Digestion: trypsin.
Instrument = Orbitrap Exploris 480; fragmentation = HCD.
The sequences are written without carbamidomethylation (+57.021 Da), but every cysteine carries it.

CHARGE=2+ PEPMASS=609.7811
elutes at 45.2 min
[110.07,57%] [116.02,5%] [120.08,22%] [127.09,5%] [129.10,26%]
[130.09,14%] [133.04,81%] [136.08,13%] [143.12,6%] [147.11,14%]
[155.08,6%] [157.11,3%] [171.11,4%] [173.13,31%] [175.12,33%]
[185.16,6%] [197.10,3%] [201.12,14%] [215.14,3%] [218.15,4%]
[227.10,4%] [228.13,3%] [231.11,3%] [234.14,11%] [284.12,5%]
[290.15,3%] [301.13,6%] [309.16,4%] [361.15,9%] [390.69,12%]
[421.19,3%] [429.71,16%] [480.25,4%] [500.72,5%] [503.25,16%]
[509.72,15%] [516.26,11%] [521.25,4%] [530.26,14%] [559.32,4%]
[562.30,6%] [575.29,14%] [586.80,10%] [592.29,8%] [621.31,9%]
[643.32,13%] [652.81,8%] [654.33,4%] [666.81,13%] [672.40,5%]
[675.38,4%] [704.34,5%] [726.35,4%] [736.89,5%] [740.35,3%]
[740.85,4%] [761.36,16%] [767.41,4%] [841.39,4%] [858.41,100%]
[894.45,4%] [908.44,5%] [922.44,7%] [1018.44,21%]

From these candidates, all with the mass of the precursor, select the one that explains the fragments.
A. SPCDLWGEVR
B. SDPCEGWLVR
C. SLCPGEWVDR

The answer is SLCPGEWVDR, option C.

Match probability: 99%
Labelled peaks:
m/z 133.04: imm(C(cam))
m/z 157.11: y1-H2O
m/z 173.13: a2
m/z 175.12: y1
m/z 201.12: b2
m/z 284.12: int PGE
m/z 290.15: y2
m/z 361.15: b3
m/z 429.71: y7^2+
m/z 500.72: y8-H2O^2+
m/z 509.72: y8^2+
m/z 575.29: y4
m/z 704.34: y5
m/z 761.36: y6
m/z 841.39: y7-NH3
m/z 858.41: y7
m/z 1018.44: y8